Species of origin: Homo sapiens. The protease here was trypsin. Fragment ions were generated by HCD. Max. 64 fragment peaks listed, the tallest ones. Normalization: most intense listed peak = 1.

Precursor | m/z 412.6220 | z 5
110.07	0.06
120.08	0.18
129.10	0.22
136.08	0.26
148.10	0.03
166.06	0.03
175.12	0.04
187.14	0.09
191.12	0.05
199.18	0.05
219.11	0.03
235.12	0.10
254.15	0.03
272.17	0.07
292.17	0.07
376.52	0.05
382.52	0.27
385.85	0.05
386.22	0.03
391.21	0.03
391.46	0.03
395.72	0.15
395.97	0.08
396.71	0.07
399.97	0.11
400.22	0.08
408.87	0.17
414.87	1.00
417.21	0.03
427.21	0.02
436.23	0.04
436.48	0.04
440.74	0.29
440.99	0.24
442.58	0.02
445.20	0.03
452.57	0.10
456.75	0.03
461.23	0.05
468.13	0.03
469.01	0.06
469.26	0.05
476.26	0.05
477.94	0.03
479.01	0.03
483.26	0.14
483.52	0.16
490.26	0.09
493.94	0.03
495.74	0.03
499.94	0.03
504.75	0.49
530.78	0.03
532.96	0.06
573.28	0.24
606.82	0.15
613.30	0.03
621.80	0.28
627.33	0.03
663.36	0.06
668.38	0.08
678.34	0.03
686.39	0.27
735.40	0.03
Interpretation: EGLYKLLPHSEYSRPNR
Confidence: 0.99
PTMs: none
Chemical formula: C92H143N27O27
Calculated mass: 2058.0647 Da
Precursor mass error: +4.3 ppm
Explained intensity: 52%
Protein match: WD repeat-containing protein 20 (WDR20, Q8TBZ3)
Protein positions: 21-37
Taxon: Homo sapiens
Fragment assignments: 175.12: y1; 396.71: y6²⁺; 461.23: y7²⁺; 504.75: y8²⁺; 573.28: y9²⁺; 382.52: y9³⁺; 621.80: y10²⁺; 414.87: y10³⁺; 678.34: y11²⁺; 452.57: y11³⁺; 490.26: y12³⁺; 532.96: y13³⁺; 495.74: y8-H2O²⁺; 613.30: y10-NH3²⁺; 445.20: b4-H2O; 686.39: b6-H2O; 235.12: int. PH; 292.17: int. YK; 110.07: H immonium; 136.08: Y immonium